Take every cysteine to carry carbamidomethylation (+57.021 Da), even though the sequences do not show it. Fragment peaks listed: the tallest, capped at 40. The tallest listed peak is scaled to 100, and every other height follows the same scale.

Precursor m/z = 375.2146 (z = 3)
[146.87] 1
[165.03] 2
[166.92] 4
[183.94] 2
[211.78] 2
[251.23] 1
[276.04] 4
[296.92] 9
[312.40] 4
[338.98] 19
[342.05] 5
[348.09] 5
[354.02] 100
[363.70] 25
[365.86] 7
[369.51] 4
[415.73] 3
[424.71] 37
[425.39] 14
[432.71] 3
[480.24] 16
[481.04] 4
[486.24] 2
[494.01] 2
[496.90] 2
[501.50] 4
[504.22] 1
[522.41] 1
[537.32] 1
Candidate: M[Oxidation]QPLHIQIK
Confidence: 98%
PTMs: oxidation on M1
Share of listed intensity explained: 25%
Cleavages seen: 4 of 8
Protein match: Zinc finger transcription factor Trps1 (TRPS1, Q9UHF7)
Position in protein: 1032-1040
Organism: Homo sapiens
Measured neutral mass: 1122.622 Da
Order taken from the database: M1-Q2, P3-L4, I6-Q7, I8-K9
Ion assignments:
424.71,y7²⁺
480.24,b8-H2O²⁺ or y8-NH3²⁺
312.40,b5²⁺
501.50,y4
276.04,b2
432.71,b7²⁺
486.24,b4

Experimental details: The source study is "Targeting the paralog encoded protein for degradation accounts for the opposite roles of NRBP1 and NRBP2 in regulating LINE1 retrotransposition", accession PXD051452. The sample was sourced from Homo sapiens. Proteolysis was carried out with trypsin. Fragment masses are of low resolution, good to about 0.5 m/z.